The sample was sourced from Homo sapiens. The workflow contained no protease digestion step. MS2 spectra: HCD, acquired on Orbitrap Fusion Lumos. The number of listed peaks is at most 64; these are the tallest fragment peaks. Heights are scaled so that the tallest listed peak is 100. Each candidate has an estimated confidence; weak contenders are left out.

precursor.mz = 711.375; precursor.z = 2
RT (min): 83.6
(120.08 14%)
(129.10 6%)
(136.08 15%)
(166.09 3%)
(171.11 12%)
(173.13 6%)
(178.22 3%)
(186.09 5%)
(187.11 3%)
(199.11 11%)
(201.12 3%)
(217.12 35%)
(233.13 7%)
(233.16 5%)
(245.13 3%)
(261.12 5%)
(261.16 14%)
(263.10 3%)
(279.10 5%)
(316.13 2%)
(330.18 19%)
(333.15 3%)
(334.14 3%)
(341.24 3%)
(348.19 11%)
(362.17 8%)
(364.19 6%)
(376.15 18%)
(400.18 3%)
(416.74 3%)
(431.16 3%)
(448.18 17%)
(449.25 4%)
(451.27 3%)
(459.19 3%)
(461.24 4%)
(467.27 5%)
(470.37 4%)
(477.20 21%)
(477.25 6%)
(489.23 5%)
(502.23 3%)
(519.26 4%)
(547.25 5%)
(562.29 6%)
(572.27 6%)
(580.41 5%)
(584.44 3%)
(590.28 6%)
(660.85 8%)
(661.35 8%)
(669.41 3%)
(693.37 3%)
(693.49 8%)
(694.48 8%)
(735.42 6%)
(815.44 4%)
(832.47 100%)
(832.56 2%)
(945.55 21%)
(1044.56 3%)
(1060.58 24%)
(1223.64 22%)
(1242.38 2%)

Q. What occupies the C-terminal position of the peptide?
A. Tyrosine, Y.

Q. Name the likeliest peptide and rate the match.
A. TPYDLPGNLLRY
Match probability: 99%
Could also be: none found

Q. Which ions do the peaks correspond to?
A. y7 = 832.47; y9 = 1060.58; y10 = 1223.64; y8 = 945.55; b4 = 477.20; PYD internal = 376.15; imm. Y = 136.08; a2 = 171.11; b2 = 199.11; y11^2 13C = 661.35; b3 = 362.17; y11^2 = 660.85; PY-CO internal = 233.13; b5 = 590.28; b5-H2O = 572.27; a5 = 562.29; y6 = 735.42; PY internal = 261.12; YD internal = 279.10; PYDL internal = 489.23; y7-NH3 = 815.44; y7^2 = 416.74; y3 = 451.27; b4-H2O = 459.19

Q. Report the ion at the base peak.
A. The identity of the m/z 832.47 peak is y7: the last 7 residues (PGNLLRY), charge 1+.